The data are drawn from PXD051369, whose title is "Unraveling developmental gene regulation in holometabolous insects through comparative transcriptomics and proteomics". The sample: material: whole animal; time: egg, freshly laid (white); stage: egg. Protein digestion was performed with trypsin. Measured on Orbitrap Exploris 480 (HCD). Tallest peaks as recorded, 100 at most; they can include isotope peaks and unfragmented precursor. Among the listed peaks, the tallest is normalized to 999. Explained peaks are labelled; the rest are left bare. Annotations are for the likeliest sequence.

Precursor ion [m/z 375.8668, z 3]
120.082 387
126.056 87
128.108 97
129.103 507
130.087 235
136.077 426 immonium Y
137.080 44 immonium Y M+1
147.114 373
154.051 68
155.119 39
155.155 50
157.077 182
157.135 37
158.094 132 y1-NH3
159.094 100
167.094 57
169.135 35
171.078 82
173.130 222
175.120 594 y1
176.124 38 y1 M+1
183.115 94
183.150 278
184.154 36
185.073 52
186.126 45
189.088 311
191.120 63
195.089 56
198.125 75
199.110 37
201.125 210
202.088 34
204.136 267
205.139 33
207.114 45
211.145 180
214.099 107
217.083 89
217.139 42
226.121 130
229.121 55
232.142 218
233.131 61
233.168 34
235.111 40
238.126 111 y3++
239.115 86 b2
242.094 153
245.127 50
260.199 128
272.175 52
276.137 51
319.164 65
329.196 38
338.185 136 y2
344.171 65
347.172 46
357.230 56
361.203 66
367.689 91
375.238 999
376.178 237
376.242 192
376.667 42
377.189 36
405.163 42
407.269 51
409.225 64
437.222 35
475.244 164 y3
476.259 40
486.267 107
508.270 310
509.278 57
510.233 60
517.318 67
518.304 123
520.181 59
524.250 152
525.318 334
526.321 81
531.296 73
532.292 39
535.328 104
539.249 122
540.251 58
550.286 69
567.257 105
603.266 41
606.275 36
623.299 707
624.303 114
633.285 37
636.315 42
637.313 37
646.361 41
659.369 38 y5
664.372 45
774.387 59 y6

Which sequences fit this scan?
THLDALHYR
Match confidence: high, 99%